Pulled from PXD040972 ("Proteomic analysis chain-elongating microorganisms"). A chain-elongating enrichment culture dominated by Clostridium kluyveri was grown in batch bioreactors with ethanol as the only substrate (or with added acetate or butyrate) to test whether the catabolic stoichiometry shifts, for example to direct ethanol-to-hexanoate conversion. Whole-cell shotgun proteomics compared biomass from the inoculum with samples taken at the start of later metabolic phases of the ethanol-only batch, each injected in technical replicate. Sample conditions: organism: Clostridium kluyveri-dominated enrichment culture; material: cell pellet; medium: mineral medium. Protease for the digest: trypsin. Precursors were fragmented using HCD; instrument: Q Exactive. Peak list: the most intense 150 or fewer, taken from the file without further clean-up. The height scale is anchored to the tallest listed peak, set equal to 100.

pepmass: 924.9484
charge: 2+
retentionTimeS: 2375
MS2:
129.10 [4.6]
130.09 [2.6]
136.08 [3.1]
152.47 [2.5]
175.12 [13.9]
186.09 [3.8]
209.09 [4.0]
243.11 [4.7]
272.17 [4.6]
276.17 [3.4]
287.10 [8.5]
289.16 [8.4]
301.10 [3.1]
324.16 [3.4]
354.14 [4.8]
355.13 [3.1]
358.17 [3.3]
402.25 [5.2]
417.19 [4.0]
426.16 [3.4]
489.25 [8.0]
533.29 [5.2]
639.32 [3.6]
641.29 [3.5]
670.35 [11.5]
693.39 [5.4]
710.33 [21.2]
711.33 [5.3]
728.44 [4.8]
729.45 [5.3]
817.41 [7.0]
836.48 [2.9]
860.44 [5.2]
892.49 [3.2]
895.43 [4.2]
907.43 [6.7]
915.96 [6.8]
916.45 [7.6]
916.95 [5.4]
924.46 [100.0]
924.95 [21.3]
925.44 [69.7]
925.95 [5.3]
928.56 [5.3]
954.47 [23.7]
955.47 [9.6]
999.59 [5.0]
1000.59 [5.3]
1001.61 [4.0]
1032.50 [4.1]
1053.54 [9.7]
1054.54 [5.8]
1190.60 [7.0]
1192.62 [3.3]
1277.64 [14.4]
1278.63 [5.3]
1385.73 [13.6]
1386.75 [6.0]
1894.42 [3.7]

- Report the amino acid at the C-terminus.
  Arginine, written R.

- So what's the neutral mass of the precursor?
  1847.882 Da, the result of (m/z minus 1.00728) times 2.

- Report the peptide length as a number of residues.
  The peptide has 17 residues.

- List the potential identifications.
  #1 EGGQTVSHVHFHMLGGR (almost certain)

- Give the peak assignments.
  y1 = 175.12; GQ internal = 186.09; GGQ internal = 243.11; y3 = 289.16; b4-H2O = 354.14; b4-NH3 = 355.13; y4 = 402.25; y5 = 533.29; y11²⁺ = 639.32; b7-H2O = 641.29; y6 = 670.35; y7 = 817.41; y16²⁺ = 860.44; b9 = 895.43; prec-NH3²⁺ = 916.45; prec-NH3²⁺+i = 916.95; y8 = 954.47; y8+i = 955.47; y9 = 1053.54; y9+i = 1054.54; y10 = 1190.60; y11 = 1277.64; y11+i = 1278.63